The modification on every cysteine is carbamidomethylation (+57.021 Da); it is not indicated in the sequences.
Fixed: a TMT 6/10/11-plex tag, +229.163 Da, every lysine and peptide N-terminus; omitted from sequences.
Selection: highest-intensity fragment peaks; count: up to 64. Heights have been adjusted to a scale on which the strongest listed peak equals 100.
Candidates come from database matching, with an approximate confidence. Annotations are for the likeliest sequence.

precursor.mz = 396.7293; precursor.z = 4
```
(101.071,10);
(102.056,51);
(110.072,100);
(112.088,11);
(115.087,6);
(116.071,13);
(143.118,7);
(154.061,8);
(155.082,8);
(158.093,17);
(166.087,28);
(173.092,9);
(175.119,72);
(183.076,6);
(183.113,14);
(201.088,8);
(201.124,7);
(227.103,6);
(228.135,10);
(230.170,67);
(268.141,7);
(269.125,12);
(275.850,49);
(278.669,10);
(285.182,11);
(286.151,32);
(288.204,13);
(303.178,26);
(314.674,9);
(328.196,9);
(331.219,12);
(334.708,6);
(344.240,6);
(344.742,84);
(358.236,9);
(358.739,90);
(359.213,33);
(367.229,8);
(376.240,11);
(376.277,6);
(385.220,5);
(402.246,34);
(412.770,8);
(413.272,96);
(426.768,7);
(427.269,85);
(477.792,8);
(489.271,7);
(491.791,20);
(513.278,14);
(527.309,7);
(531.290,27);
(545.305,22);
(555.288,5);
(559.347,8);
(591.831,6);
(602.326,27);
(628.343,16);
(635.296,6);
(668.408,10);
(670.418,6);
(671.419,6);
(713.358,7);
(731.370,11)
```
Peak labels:
H immonium 110.072
b2++ 358.739
b3++ 427.269
y1+ 175.119
cleaved tag 230.170
E immonium 102.056
y3+ 402.246
b1+ 359.213
y2-NH3+ 286.151
y4+ 531.290
y5+ 602.326
y2+ 303.178
b4++ 491.791
y1-NH3+ 158.093
y4-H2O+ 513.278
a1+ 331.219
b3+++ 285.182
R-NH3 immonium 112.088
y6+ 731.370
Q immonium 101.071
VQ internal 228.135
EA-CO internal 173.092
b4+++ 328.196
EA internal 201.088
b5++ 527.309
y6-H2O+ 713.358
EA-H2O internal 183.076
b6++ 591.831
y3-NH3+ 385.220
Best match: EKHEAEVQR, probability 0.99
Elemental formula: C62[13C]8H116N18[15N]2O21
Share of listed intensity explained: 61%
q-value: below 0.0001
Taxon: Mus musculus
Residues whose order the peaks leave open: none

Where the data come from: The sample is from Mus musculus. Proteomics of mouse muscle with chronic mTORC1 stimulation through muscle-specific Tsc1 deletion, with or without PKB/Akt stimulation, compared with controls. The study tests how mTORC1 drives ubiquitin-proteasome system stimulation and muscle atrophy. Sample details: material: skeletal muscle. The sample was digested using trypsin. Source instrument: Q Exactive HF.